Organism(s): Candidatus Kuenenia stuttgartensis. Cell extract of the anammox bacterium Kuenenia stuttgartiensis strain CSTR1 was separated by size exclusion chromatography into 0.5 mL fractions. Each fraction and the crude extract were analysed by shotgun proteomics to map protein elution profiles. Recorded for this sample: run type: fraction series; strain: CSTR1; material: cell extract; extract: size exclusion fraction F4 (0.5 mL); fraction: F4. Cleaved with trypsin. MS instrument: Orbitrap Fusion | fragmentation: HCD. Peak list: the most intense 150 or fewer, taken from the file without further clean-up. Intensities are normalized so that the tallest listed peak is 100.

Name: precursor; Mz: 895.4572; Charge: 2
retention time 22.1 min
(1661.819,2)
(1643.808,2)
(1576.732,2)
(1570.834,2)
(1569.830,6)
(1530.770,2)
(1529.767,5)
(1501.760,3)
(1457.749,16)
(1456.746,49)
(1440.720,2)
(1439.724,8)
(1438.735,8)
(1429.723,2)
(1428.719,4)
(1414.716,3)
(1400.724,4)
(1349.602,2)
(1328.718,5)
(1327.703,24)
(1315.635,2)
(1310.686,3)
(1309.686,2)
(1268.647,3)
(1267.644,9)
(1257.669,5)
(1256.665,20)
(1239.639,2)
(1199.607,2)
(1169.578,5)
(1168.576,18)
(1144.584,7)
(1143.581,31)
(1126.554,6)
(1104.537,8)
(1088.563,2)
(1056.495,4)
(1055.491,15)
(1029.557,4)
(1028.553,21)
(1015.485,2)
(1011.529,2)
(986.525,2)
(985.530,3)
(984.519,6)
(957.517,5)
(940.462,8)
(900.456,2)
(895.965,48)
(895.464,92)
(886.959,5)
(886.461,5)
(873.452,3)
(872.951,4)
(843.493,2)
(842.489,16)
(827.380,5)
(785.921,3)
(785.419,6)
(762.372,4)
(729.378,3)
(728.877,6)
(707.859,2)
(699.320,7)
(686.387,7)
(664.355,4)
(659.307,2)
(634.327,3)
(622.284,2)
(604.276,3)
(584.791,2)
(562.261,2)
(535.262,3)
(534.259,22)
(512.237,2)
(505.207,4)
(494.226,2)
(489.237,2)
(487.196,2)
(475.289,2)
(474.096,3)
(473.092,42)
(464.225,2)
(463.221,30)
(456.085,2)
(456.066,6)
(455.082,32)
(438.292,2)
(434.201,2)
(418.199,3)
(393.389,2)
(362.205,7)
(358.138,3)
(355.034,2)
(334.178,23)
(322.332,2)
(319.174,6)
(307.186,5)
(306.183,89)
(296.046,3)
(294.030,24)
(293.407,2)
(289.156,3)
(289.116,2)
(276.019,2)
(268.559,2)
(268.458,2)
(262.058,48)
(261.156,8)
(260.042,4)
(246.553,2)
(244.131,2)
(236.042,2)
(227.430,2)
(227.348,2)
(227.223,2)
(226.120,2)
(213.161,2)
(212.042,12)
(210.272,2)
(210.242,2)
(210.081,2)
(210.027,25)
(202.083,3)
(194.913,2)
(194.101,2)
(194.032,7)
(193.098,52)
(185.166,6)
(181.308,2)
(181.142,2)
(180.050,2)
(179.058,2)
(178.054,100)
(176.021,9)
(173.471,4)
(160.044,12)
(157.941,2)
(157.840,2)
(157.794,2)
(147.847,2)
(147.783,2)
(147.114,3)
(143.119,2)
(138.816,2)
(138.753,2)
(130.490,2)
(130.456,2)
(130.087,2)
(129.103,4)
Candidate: (+57.02)-YIEALDADRPNLTNK
Estimated probability: 80%
Also possible: other (20%)
Ion assignments: 147.114 [y1+ +K], 261.156 [y2+ +N], 362.205 [y3+ +T], 475.289 [y4+ +L], 686.387 [y6+ +PN], 842.489 [y7+ +R], 957.517 [y8+ +D], 1028.553 [y9+ +A], 1143.581 [y10+ +D], 1256.665 [y11+ +L], 1327.703 [y12+ +A], 664.355 [y12++], 1456.746 [y13+ +E], 728.877 [y13++], 1569.830 [y14+ +I], 785.419 [y14++], 334.178 [b2+ +(+57.02)-YI], 463.221 [b3+ +E], 534.259 [b4+ +A], 762.372 [b6+ +LD], 1104.537 [b9+ +ADR], 1315.635 [b11+ +PN], 1428.719 [b12+ +L], 1529.767 [b13+ +T], 1643.808 [b14+ +N], 129.103 [y1-H2O+], 130.087 [y1-NH3+], 244.131 [y2-NH3+], 1011.529 [y9-NH3+], 1126.554 [y10-NH3+], 1239.639 [y11-NH3+], 1309.686 [y12-H2O+], 1310.686 [y12-NH3+], 1438.735 [y13-H2O+], 193.098 [a1+], 306.183 [a2+], 1400.724 [a12+], 886.461 [parent-H2O++], 895.464 [parent++], 194.101 [a1+ 13C], 307.186 [a2+ 13C], 464.225 [b3+ 13C], 535.262 [b4+ 13C], 729.378 [y13++ 13C], 785.921 [y14++ 13C], 843.493 [y7+ 13C], 886.959 [parent-H2O++ 13C], 895.965 [parent++ 13C], 1029.557 [y9+ 13C], 1144.584 [y10+ 13C], 1257.669 [y11+ 13C], 1429.723 [b12+ 13C], 1457.749 [y13+ 13C], 1530.770 [b13+ 13C], 1570.834 [y14+ 13C]